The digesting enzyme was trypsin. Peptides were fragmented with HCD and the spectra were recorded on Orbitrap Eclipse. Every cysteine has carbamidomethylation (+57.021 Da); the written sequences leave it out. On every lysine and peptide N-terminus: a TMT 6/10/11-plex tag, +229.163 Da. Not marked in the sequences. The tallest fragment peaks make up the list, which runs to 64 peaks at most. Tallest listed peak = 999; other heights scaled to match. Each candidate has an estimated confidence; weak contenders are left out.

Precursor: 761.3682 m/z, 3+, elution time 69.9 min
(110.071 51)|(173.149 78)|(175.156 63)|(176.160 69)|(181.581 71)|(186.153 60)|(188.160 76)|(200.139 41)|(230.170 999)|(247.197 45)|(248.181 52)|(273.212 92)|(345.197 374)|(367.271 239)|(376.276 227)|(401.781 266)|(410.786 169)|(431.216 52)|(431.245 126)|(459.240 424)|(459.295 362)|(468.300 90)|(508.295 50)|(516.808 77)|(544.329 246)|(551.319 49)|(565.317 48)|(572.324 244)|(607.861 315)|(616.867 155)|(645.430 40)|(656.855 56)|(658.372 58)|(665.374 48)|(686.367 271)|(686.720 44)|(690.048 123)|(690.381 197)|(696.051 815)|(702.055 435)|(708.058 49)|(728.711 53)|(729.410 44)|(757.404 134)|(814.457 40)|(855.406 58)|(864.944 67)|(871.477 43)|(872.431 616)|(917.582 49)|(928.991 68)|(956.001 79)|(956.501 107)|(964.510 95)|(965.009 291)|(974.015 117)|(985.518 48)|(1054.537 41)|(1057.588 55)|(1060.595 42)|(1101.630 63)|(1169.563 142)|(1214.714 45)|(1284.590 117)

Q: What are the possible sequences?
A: DNINADLS[Phospho]DDS[Phospho]KK - 99%

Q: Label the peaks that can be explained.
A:
| m/z | ion |
|---|---|
| 230.17 | intact tag |
| 345.20 | b1 |
| 367.27 | y2^2+ |
| 376.28 | y1 |
| 401.78 | y3-H3PO4^2+ |
| 431.25 | a2 |
| 459.24 | b2 |
| 459.30 | y4-H3PO4^2+ |
| 516.81 | y5-H3PO4^2+ |
| 544.33 | a3 |
| 572.32 | b3 |
| 656.86 | y7-H3PO4^2+ |
| 658.37 | a4 |
| 686.37 | b4 |
| 728.71 | precursor-H3PO4^3+ |
| 729.41 | a5 |
| 757.40 | b5 |
| 855.41 | b6-NH3 |
| 872.43 | b6 |
| 917.58 | y4-H3PO4 |
| 985.52 | b7 |
| 1054.54 | b8-H3PO4 |
| 1169.56 | b9-H3PO4 |
| 1284.59 | b10-H3PO4 |

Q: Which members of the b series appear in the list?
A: b1, b2, b3, b4, b5, b6 and b7.

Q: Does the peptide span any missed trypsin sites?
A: Number missed: 1, directly after K12.